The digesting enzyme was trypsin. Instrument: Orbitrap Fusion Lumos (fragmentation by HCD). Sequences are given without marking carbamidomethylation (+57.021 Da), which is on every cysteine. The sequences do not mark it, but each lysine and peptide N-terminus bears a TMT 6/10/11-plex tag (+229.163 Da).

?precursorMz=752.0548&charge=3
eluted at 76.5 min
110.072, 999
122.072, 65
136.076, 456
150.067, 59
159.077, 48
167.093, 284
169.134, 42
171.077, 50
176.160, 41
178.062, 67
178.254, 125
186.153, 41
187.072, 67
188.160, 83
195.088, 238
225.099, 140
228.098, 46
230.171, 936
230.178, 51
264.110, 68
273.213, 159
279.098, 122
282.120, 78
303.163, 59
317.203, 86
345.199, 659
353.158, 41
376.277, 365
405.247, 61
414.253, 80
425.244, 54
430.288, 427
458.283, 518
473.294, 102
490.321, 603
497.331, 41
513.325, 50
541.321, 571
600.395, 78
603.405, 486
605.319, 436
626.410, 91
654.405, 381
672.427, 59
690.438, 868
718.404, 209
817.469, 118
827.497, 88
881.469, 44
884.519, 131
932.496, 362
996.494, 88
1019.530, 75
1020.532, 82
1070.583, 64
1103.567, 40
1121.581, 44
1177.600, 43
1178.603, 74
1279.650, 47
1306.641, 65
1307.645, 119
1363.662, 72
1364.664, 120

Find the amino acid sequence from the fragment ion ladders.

Given a precursor m/z of 752.0548 and a charge of 3+, the neutral mass equals 2253.143 Da.

Stepping through the y ions from the C-terminus, beginning from water plus a proton (19.018):
y1 376.277: +357.259 = K(+229.16)
y2 490.321: +114.044 = N
y3 603.405: +113.084 = L/I
y4 690.438: +87.033 = S
y5 827.497: +137.059 = H
y6 884.519: +57.022 = G
y? 1070.583: +186.064 = a gap, perhaps W, or A + D, or E + G
From the last y ion up to MH+: 1183.57 = a gap that this step does not resolve

b series, read from the N-terminus, starting from a proton (1.007):
b1 345.199: +344.192 = D with the terminal +229.16
b2 458.283: +113.084 = L/I
b3 605.319: +147.036 = M(+15.99)
b4 718.404: +113.085 = L/I
b5 881.469: +163.065 = Y
b6 996.494: +115.025 = D

Across the two ladders, b 996.494 to the complement of y 1070.583: 188.08 = a gap, perhaps G + M, or S + T

Sequence with mass gaps: DLM[+15.9949]LYD<gap 188.08><gap 186.064>GHSLNK. I and L are not distinguished.

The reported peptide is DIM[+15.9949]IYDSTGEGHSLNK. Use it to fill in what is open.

The gap of 188.08 is ST, calculated 188.080.
The gap of 186.064 is GE, calculated 186.064.
Whole peptide: calculated 2253.135 Da, measured 2253.143.

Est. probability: 0.99
Peak identities: 110.072: H immonium | 136.076: Y immonium | 159.077: int TG | 167.093: int GH-CO | 187.072: int GE | 195.088: int GH | 225.099: int HS | 230.171: tag ion | 264.110: int GHS-H2O | 279.098: int YD | 282.120: int GHS | 317.203: a1 | 345.199: b1 | 376.277: y1 | 405.247: y5-H2O++ | 414.253: y5++ | 430.288: a2 | 458.283: b2 | 473.294: y2-NH3 | 490.321: y2 | 541.321: b3-CH4SO | 603.405: y3 | 605.319: b3 | 654.405: b4-CH4SO | 672.427: y4-H2O | 690.438: y4 | 718.404: b4 | 817.469: b5-CH4SO | 827.497: y5 | 881.469: b5 | 884.519: y6 | 932.496: b6-CH4SO | 996.494: b6 | 1019.530: b7-CH4SO | 1020.532: b7-CH4SO isotope | 1070.583: y8 | 1177.600: b9-CH4SO | 1306.641: b10-CH4SO | 1363.662: b11-CH4SO